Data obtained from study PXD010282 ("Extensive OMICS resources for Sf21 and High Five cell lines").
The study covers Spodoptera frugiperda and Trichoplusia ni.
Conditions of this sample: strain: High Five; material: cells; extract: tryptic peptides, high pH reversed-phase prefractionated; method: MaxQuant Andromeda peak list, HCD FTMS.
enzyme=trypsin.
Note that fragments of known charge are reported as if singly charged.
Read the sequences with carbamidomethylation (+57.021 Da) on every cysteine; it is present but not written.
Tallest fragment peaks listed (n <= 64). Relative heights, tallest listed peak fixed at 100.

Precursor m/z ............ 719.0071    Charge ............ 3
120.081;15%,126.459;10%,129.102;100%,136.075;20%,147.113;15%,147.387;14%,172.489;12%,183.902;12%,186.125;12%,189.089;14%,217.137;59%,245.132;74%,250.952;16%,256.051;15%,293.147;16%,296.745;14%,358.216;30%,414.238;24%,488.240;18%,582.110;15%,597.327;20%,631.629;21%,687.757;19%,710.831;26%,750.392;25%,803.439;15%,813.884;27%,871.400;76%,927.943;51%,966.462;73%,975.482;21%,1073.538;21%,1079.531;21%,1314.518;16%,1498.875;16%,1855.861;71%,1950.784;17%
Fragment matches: {"147.11": "y1+", "1073.54": "y10+", "813.88": "y14++", "871.40": "y15++", "927.94": "y16++", "414.24": "b4+", "129.10": "y1-H2O+", "120.08": "immonium F", "136.08": "immonium Y"}
First choice: DGKIDFNEYVGDRGAQQDK
How sure: 90%
Modified residues: none
Precursor error: +0.8 ppm
Intensity explained: 34%
Protein match: Reticulocalbin-3 (LOC113501104, A0A7E5WB83)
Observed mass: 2153.999 Da
Order not shown by the fragments: D1-K3, F6-Y9, V10-D18